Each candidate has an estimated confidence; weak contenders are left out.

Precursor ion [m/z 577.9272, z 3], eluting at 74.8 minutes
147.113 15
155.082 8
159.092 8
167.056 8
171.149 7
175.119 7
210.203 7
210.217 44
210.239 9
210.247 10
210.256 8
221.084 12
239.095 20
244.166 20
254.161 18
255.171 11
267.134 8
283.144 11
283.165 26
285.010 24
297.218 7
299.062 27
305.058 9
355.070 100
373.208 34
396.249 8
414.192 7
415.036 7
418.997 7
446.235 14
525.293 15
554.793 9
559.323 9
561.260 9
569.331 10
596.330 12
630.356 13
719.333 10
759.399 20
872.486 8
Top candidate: GPWC(+57.02)YISSETGVPEK plus a sodium ion in place of a proton (+21.982 Da), site not determined [low]
Explained peaks: 147.113 -> y1; 155.082 -> b2; 159.092 -> imm(W); 373.208 -> y3; 630.356 -> y6

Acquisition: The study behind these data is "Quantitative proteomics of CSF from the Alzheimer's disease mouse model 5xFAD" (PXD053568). Sample: Mus musculus. Sample details: material: cerebrospinal fluid. For digestion, trypsin was used. Run on Q Exactive HF, fragmented with HCD.